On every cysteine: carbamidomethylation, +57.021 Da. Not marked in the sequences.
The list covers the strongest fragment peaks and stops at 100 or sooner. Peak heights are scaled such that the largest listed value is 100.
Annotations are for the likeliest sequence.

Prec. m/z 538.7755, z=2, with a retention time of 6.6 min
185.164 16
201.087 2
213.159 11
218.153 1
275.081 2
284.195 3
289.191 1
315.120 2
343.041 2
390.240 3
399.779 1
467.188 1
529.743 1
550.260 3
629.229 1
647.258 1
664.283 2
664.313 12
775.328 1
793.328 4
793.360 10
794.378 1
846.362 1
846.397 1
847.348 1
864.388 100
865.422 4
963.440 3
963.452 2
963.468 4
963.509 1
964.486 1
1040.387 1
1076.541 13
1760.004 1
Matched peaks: 218.153 [y2+]; 289.191 [y3+]; 390.240 [y4+]; 550.260 [y5+]; 664.313 [y6+]; 793.360 [y7+]; 864.388 [y8+]; 963.452 [y9+]; 213.159 [b2+]; 284.195 [b3+]; 775.328 [y7-H2O+]; 846.362 [y8-H2O+]; 847.348 [y8-NH3+]; 185.164 [a2+]; 1076.541 [precursor+]; 201.087 [AE internal]; 275.081 [NC internal]
Candidate: LVAENCTAAK
Conf.: 99%
Alternatives: n/a
PTMs: only the fixed ones; Monoisotopic mass: 1075.5332 Da; Precursor error: +3.0 ppm; Cleavages seen: 8 of 9; Species: Pseudomonas syringae

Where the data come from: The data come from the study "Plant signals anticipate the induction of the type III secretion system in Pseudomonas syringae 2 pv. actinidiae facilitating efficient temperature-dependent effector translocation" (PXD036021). This one is from Pseudomonas syringae. Secretome of Pseudomonas syringae pv. actinidiae biovar 3 was compared after 24 h in hrp-inducing minimal medium with or without kiwifruit or tomato leaf extract. The study asks how plant signals and temperature affect type III secretion and protein secretion. Culture supernatants concentrated (3 kDa), acetone precipitated, solubilized in urea/thiourea/CHAPS, trypsin digested; micro-LC C18, TripleTOF 5600+, DDA and DIA (SWATH) label-free. Proteolysis: trypsin. Data were collected on TripleTOF 5600.